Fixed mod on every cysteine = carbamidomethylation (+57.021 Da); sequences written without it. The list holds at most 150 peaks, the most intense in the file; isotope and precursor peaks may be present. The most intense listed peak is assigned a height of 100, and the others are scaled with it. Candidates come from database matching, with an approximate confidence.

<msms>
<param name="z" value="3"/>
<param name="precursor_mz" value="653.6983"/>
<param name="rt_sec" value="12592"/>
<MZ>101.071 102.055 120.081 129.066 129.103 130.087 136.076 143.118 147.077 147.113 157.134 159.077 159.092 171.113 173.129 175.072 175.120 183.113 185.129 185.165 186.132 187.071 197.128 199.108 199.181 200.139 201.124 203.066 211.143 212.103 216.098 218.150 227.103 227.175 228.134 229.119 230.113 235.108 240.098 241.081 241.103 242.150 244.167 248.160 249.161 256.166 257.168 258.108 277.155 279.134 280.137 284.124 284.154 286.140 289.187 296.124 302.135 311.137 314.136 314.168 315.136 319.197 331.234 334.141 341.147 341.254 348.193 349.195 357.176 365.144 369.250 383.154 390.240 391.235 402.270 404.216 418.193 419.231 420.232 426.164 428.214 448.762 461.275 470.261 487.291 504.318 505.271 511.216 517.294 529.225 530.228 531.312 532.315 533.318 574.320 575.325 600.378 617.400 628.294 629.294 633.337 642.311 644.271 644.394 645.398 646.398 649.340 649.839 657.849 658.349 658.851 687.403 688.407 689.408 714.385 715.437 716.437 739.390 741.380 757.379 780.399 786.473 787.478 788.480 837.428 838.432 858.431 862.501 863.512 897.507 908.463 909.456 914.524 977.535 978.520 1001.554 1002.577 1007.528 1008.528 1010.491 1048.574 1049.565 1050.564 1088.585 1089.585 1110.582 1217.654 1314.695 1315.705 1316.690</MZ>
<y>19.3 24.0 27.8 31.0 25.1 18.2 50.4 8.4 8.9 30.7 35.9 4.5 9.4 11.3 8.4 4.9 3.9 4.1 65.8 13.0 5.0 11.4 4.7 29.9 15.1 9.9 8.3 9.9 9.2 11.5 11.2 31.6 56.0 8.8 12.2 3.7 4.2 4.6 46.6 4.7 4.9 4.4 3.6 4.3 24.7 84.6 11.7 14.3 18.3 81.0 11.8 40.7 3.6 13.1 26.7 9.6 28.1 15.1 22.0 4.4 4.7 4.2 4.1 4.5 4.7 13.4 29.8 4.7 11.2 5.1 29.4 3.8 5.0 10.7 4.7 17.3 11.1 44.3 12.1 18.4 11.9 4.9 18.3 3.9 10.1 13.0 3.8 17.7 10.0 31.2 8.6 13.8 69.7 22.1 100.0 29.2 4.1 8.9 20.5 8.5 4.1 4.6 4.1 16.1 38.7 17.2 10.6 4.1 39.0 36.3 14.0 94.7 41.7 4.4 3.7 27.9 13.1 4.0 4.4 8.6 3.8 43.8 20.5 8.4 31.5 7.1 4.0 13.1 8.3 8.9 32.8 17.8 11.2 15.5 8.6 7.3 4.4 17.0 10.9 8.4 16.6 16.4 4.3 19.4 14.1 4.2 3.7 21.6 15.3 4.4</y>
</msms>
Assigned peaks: 101.071 imm(Q), 102.055 imm(E), 129.103 y1-H2O, 130.087 y1-NH3, 136.076 imm(Y), 143.118 int(IG-CO), 147.077 int(SS-CO), 147.113 y1, 157.134 a2, 159.077 int(DA-CO), 171.113 int(IG), 175.072 int(SS), 185.129 b2, 186.132 b2 13C, 187.071 int(DA), 199.108 int(PE-CO), 200.139 y2-H2O, 201.124 y2-NH3, 211.143 int(IP), 216.098 int(SQ), 218.150 y2, 227.103 int(PE), 228.134 int(QV), 229.119 int(LD), 249.161 int(LY-CO), 256.166 b3, 257.168 b3 13C, 258.108 int(DAA), 277.155 int(LY), 286.140 int(GLD), 289.187 y3, 296.124 int(PES-H2O), 314.136 int(PES), 341.254 a4, 348.193 int(ALY), 349.195 int(ALY) 13C, 357.176 int(GLDA), 369.250 b4, 390.240 int(LYI), 404.216 y4, 419.231 int(AALY), 420.232 int(AALY) 13C, 448.762 y9-H2O++, 461.275 int(ALYI), 487.291 int(LYIP), 504.318 a5, 517.294 y5, 529.225 int(PESSQ), 530.228 int(PESSQ) 13C, 532.315 b5, 533.318 b5 13C, 574.320 y6, 575.325 y6 13C, 617.400 a6, 628.294 int(PESSQV), 629.294 int(PESSQV) 13C, 645.398 b6, 646.398 b6 13C, 649.340 y13-NH3++, 649.839 y13-NH3++ 13C, 657.849 y13++, 658.349 y13++ 13C, 658.851 y13++ 13C2, 687.403 y7, 688.407 y7 13C, 689.408 y7 13C2, 714.385 y14++, 786.473 y8, 787.478 y8 13C, 788.480 y8 13C2, 897.507 y9-NH3, 914.524 y9, 1001.554 y10, 1314.695 y13, 1315.705 y13 13C
Proposed peptide: IAALYIPESSQVIGLDAAK
Confidence: confident
Modified residues: none; Molecular formula: C89H147N21O28; Mass error: +0.3 ppm; Intensity explained: 65%; Taxon: Homo sapiens

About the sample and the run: The sample under study is from Homo sapiens. Conditions of this sample: material: cells; extract: HLA class I bound peptides (immunoprecipitation); fraction: SCX fraction 1. Dissociation method: HCD.